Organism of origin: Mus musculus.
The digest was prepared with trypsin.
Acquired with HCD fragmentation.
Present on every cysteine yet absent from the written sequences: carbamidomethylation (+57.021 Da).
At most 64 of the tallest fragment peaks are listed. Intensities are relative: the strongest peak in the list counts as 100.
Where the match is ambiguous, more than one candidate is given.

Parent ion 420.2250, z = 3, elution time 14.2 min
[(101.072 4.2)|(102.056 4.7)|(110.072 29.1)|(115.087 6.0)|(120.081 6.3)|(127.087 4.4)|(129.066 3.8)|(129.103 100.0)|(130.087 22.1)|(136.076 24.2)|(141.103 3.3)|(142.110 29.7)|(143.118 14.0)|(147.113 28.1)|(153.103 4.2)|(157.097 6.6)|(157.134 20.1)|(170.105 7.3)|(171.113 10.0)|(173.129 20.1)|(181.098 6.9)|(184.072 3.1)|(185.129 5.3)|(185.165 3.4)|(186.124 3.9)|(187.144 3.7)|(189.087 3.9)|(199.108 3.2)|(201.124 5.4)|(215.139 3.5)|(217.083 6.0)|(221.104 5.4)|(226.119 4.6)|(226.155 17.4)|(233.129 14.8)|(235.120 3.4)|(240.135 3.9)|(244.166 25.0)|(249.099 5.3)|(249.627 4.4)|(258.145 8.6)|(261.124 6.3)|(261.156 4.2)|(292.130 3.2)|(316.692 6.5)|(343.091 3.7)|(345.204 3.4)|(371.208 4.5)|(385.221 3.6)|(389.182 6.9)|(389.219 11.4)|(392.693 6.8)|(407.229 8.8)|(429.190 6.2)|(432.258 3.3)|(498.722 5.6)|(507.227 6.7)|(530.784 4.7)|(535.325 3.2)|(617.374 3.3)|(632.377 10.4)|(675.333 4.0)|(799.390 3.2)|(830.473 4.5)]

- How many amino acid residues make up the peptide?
  It contains 10 residues.

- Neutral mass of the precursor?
  Computed: 1257.653 Da. Method: (m/z − 1.00728) × 3.

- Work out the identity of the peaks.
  {"y1": 147.11, "y2": 244.17, "y3": 407.23, "y4": 535.33, "y5": 632.38, "y5++": 316.69, "y6++": 385.22, "y8++": 530.78, "b2": 199.11, "y1-H2O": 129.10, "y1-NH3": 130.09, "y2-H2O": 226.16, "y3-H2O": 389.22, "b2-H2O": 181.10, "a2": 171.11, "int PYQ": 389.18, "int YQH": 429.19, "imm. Q": 101.07, "imm. H": 110.07, "imm. Y": 136.08}

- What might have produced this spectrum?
  1. TPYQHPKYPK: 0.99

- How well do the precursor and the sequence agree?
  The calculated m/z comes out at 420.2241, for an error of +2.0 ppm.

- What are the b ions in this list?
  b2.

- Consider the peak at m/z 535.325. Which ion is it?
  That's y4 at m/z 535.325, in other words the last 4 residues (KYPK), charge 1+.